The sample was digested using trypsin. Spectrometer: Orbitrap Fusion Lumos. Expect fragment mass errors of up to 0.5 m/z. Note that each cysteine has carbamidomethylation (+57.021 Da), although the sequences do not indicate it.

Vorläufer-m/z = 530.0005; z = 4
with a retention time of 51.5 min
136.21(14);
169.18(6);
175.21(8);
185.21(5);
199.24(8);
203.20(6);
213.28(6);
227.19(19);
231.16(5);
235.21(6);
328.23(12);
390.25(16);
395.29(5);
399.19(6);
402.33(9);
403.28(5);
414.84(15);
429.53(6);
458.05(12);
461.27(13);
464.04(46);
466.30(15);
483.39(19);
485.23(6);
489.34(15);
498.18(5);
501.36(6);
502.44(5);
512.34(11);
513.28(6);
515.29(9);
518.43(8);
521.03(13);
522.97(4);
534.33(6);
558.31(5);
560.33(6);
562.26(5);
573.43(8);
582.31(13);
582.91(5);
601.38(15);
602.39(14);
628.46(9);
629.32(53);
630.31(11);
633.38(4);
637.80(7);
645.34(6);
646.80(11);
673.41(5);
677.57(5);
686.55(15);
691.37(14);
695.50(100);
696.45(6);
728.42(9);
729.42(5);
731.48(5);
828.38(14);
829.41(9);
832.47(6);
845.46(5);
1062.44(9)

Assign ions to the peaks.
imm(Y)	136.21
b(2)	169.18
y(1)	175.21
y(6)++	414.84
y(11)+++	464.04
b(5)	466.30
y(7)++	483.39
y(3)	489.34
y(9)++	582.31
a(6)	601.38
b(6)	629.32
b(6) isotope	630.31
y(10)-H2O++	637.80
b(12)++	645.34
y(10)++	646.80
y(5)-H2O	673.41
y(11)-H2O++	686.55
y(5)	691.37
y(11)++	695.50
b(7)	728.42
b(7) isotope	729.42
y(6)	828.38
y(6) isotope	829.41
y(8)	1062.44

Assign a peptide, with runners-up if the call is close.
APAPEYVPETPHHSDWQR (0.99)

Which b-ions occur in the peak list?
b2, b5, b6, b7 and b12.

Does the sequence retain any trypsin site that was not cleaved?
The peptide contains none.